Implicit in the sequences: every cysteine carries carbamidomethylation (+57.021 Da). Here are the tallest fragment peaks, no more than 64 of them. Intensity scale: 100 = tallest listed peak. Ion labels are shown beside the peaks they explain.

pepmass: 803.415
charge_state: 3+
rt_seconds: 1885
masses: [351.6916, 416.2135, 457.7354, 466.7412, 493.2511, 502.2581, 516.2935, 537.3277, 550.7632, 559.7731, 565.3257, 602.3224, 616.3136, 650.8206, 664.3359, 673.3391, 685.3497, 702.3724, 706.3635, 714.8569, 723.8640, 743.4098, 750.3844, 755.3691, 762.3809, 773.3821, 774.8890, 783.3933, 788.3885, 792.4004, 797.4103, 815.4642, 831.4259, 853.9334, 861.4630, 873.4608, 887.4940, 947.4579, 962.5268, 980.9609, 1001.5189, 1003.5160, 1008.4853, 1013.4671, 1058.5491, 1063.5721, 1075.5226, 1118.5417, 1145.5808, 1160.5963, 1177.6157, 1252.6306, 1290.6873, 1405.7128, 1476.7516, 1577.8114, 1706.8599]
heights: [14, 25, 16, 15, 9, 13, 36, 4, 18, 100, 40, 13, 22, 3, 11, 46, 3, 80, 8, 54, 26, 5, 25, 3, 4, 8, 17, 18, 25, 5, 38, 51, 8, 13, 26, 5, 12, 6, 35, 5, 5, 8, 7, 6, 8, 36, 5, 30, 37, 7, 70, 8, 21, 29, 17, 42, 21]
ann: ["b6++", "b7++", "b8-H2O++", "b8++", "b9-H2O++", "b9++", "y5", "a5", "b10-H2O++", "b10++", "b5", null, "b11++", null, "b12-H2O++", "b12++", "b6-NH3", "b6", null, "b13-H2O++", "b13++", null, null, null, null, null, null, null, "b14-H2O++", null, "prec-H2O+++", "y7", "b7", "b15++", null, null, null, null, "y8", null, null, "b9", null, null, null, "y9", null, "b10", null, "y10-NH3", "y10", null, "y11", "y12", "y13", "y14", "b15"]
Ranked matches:
1) RLTGHHETADINTFLWGVANR | firm, 99%
Modifications: none
Formula: C106H162N34O31
Theoretical neutral mass: 2407.2145 Da
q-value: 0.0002
Neutral mass: 2407.223 Da
Residues the ladder does not order: R1-H5, G17-R21

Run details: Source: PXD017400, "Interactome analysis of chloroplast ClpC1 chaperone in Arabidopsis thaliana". Species of origin: Arabidopsis thaliana. Conditions of this sample: material: rosette leaf, StrepTactin affinity eluate. Peptides were produced with trypsin as the protease. What were the spectra measured on? Q Exactive.